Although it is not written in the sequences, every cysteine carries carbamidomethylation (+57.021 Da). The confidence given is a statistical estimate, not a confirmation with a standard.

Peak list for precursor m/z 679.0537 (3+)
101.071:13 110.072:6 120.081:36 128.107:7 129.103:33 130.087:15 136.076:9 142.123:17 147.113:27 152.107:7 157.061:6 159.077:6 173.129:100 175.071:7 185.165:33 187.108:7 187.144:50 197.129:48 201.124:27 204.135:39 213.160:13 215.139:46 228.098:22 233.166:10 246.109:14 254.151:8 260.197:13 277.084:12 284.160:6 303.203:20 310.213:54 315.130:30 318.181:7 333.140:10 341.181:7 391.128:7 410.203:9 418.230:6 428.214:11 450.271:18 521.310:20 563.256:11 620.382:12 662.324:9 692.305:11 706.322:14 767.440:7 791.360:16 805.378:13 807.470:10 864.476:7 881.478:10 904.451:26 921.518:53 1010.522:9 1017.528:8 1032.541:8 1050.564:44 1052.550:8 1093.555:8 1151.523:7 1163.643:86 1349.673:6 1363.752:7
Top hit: LTLVSSASIIEGGPHDVVLK (90%)
Mods: none
Molecular formula: C91H155N23O29
Mass error: +1.6 ppm
Fragment matches:
- y11, 1163.643
- b3-18, 310.213
- y9, 921.518
- a2, 187.144
- b2-18, 197.129
- b2, 215.139
- y10, 1050.564
- y1-18, 129.103
- y1, 147.113
- int. SSA-18, 228.098
- y1-17, 130.087
- int. SSA, 246.109
- y2, 260.197
- int. SSAS, 333.140
- y7, 807.470
- y10-18, 1032.541
- y13, 1363.752
- imm. H, 110.072

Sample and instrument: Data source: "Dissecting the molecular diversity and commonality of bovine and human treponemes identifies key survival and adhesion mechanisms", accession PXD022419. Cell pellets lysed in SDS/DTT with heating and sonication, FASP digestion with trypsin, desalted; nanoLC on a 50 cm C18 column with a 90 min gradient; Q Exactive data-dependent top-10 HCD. Conditions of this sample: organism: Treponema pedis; material: cell pellet. Digestion of the proteins employed trypsin. Spectra were acquired on Q Exactive.